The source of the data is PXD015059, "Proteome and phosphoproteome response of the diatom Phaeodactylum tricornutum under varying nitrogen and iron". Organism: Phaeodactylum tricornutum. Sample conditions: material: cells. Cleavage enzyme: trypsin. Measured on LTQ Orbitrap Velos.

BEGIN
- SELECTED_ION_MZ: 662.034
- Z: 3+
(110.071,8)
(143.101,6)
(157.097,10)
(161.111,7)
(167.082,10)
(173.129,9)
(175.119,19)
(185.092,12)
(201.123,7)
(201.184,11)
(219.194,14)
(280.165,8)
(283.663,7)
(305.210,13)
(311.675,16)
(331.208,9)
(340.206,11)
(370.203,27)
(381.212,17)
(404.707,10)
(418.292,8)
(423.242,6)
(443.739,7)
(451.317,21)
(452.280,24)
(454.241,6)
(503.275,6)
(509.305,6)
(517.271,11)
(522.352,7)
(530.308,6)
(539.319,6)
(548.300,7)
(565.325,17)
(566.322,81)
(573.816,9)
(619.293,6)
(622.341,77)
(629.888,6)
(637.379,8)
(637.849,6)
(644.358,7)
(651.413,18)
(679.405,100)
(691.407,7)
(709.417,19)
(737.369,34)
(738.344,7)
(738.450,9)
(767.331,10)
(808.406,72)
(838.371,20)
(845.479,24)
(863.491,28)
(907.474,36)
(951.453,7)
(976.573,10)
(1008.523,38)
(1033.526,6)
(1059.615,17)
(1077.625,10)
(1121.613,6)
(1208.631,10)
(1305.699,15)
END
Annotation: immonium H = 110.071 | internal GV = 157.097 | internal PS-H2O = 167.082 | internal SL-CO = 173.129 | y1 = 175.119 | internal PS = 185.092 | internal SL = 201.123 | tag ion = 305.210 | y6++ = 311.675 | y3 = 331.208 | y8++ = 404.707 | b1 = 452.280 | y9++ = 454.241 | y5-NH3 = 548.300 | y5 = 565.325 | b2 = 566.322 | y6 = 622.341 | a3 = 651.413 | b3 = 679.405 | y7 = 737.369 | y8 = 808.406 | b5-H2O = 845.479 | b5 = 863.491 | y9 = 907.474 | b6 = 976.573 | y10 = 1008.523 | b7-H2O = 1059.615 | b7 = 1077.625 | y11 = 1121.613 | y12 = 1208.631 | y13 = 1305.699
Putative peptide: (itraq8)-FNLPSLTVADGPHGVR 99%
Molecular formula: C82[13C]7H142N25[15N]O25
Calculated monoisotopic mass: 1983.0845 Da
Share of listed intensity explained: 70%
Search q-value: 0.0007
Protein: beta-glucosidase (PHATRDRAFT_49793, B7GBX3)
Organism: Phaeodactylum tricornutum
Observed mass: 1983.080 Da
Residues whose order the peaks leave open: P12-H13, G14-V15